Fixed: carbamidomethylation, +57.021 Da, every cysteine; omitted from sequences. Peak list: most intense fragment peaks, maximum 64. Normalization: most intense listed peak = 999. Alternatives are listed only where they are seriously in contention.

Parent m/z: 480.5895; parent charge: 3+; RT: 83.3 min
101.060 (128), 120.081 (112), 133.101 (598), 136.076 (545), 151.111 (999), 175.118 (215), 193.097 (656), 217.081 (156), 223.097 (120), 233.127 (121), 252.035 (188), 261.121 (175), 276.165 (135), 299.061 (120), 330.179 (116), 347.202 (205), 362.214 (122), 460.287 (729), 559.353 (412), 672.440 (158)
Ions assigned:
  460.287 y4
  193.097 a2
  136.076 Y immonium
  559.353 y5
  175.118 y1
  347.202 y3
  261.121 int PY
  672.440 y6
  217.081 int TD
  276.165 y2
  233.127 int PY-CO
  330.179 y3-NH3
Interpretation: GYTDAPYLVLATR
Conf.: very strong
Monoisotopic mass: 1438.7456 Da; Share of listed intensity explained: 60%; Bond coverage: 6 of 12; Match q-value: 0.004; Order not fixed by the main ion series: G1-Y7

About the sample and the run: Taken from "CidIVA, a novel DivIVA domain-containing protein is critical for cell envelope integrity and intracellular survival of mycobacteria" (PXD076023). Sample details: organism: Mycobacterium smegmatis; material: cell lysate immunoprecipitate; treatment: anti-FLAG pull-down; time: 12 h growth. Digestion was done with trypsin. Instrument: orbitrap, HCD.